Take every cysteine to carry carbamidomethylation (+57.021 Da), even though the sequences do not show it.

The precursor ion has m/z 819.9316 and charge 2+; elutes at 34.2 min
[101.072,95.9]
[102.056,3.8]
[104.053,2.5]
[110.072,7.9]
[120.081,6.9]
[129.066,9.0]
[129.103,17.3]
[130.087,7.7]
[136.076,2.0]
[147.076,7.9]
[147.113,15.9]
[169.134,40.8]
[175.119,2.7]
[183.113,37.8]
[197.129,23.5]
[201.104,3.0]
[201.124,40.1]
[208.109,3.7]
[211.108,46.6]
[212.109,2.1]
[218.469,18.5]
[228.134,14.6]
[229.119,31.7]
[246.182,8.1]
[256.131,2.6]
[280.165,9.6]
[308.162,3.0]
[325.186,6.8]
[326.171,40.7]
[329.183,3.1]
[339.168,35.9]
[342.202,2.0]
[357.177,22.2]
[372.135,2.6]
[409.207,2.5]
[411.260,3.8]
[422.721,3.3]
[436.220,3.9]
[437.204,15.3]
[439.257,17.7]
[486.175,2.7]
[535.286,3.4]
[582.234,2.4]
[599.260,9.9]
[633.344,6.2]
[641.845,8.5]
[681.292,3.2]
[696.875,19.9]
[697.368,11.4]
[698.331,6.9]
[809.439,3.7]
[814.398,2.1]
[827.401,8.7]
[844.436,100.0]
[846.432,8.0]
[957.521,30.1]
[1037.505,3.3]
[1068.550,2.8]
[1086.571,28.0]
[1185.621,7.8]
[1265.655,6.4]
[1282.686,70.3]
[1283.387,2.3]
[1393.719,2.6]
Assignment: EVQPVELPNCNLVK, 99%
Mods: only the fixed ones
Chemical formula: C71H119N19O23S
Theoretical neutral mass: 1637.8447 Da
Share of listed intensity explained: 85%
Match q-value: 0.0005
From protein: Serum paraoxonase/arylesterase 1 (PON1, P27169)
Taxon: Homo sapiens
Measured neutral mass: 1637.849 Da
Order not fixed by the main ion series: E1-V2, P8-N9, C10-L12
Assignments: 101.072 imm Q, 102.056 a1, 129.103 y1-H2O, 130.087 y1-NH3, 147.113 y1, 169.134 internal PV-CO, 197.129 internal PV, 201.124 a2, 211.108 b2-H2O, 228.134 internal VQ, 229.119 b2, 246.182 y2, 308.162 internal PVE-H2O, 325.186 internal VQP, 326.171 internal PVE, 329.183 a3, 339.168 b3-H2O, 342.202 internal VEL, 357.177 b3, 372.135 internal PNC, 422.721 y7++, 436.220 b4-H2O, 437.204 b4-NH3, 439.257 internal PVEL, 486.175 internal PNCN, 535.286 b5-H2O, 599.260 internal PNCNL, 633.344 y5, 641.845 y11++, 696.875 y12-H2O++, 697.368 y12-NH3++, 698.331 internal PNCNLV, 827.401 y7-NH3, 844.436 y7, 957.521 y8, 1068.550 y9-H2O, 1086.571 y9, 1185.621 y10, 1265.655 y11-NH3, 1282.686 y11, 1393.719 y12-NH3

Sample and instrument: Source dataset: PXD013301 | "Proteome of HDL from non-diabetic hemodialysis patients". Organism of origin: Homo sapiens. Sample details: material: HDL from plasma; clinical group: healthy control (potential kidney donor). Peptides were produced with trypsin as the protease. The mass spectrometer was Q Exactive.